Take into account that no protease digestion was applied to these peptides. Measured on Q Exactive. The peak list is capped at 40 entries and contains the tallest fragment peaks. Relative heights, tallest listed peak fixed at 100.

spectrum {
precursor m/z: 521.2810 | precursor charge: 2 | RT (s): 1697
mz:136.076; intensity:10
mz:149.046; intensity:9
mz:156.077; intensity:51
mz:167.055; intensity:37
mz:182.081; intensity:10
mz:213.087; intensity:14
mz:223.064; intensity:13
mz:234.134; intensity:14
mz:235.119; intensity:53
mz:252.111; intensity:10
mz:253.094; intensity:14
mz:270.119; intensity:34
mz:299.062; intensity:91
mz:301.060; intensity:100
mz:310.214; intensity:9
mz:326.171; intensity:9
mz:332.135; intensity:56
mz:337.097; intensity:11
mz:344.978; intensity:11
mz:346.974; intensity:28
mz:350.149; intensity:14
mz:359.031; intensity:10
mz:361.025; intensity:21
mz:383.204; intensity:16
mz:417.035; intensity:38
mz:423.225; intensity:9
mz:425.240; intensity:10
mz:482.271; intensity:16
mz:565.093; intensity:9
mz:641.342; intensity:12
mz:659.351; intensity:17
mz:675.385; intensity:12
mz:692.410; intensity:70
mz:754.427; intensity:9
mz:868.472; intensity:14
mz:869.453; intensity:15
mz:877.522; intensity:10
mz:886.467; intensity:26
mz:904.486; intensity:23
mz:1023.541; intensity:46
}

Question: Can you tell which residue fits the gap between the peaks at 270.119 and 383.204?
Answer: The interval measures 113.085 and matches leucine or isoleucine (L/I), residue mass 113.084.

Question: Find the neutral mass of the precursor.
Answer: It is 1040.547 Da, since (m/z − 1.00728) × 2 gives that value.

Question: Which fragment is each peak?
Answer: [(692.41, "y6"), (332.14, "b3-H2O"), (235.12, "b2"), (156.08, "y1"), (270.12, "y2"), (904.49, "y8"), (659.35, "b6"), (383.20, "y3"), (482.27, "y4"), (869.45, "b8-NH3"), (350.15, "b3"), (868.47, "b8-H2O"), (213.09, "int(PD)"), (253.09, "y2-NH3"), (675.39, "y6-NH3"), (641.34, "b6-H2O"), (252.11, "y2-H2O"), (425.24, "int(DPIV)"), (754.43, "b7-H2O"), (310.21, "int(PIV)"), (326.17, "int(DPI)"), (423.23, "int(PDPI)")]

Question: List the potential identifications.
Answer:
* HPDPIVINH, 99%